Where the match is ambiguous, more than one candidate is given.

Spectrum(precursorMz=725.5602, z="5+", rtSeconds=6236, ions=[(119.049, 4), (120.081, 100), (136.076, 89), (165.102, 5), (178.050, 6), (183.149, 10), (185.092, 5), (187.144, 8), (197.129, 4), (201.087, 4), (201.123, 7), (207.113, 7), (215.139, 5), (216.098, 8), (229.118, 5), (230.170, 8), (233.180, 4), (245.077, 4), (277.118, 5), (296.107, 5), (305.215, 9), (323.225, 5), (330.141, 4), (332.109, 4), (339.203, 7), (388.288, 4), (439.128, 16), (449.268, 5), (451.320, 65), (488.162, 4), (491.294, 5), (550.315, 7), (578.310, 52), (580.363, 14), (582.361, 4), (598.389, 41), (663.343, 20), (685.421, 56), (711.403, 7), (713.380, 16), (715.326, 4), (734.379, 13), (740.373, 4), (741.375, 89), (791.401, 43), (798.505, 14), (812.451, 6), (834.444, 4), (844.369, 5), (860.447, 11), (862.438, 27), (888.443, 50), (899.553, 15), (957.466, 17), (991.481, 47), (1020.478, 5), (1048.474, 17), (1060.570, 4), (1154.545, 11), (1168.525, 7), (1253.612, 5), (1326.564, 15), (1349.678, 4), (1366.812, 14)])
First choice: (+304.21)-GSEYFC(+57.02)YDLSQNPIQSSSDEITLSFK(+304.21)
Estimated confidence: high
Next best: none in contention
Modifications: a TMTpro tag on the N-terminus, carbamidomethylation on C6 and a TMTpro tag on K26; Chemical formula: C148[13C]14H245N33[15N]4O54S; Calculated monoisotopic mass: 3622.7634 Da; Error: +0.3 ppm; Explained intensity: 68%; Bonds covered: 11 of 25; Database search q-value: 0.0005; Protein's organism: Rattus norvegicus; Stretches of unproven order: G1-S2, Y7-D8, L9-I21
Ions assigned: immonium F at 120.081, immonium Y at 136.076, b4 at 741.375, y1 at 451.320, y3 at 685.421, b3 at 578.310, b5 at 888.443, y2 at 598.389, b6 at 1048.474, internal C(+57.02)YD at 439.128, a4 at 713.380, y5 at 899.553, b8 at 1326.564, y4 at 798.505, a5 at 860.447, whole tag at 305.215, internal SQ at 216.098, internal IT-CO at 187.144, internal PIQ at 339.203, a3 at 550.315, internal LS at 201.123, internal IT at 215.139, internal DL at 229.118, b2 at 449.268, a6 at 1020.478, internal DE at 245.077, internal IT-H2O at 197.129, internal SQN at 330.141, internal SDE at 332.109

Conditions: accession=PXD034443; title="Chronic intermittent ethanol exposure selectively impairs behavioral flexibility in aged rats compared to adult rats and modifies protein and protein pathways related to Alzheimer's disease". Origin (species): Rattus norvegicus. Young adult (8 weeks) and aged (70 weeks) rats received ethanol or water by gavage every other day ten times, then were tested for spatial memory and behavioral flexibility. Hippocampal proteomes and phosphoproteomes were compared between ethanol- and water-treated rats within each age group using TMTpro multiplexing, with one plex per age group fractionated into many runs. The sample: material: hippocampus; time: young adult (8 weeks old at start); tmt mix: ethanol gavage and water gavage rats; fraction: 1. Peptides were produced with trypsin as the protease. Mass spectrometer: Q Exactive HF.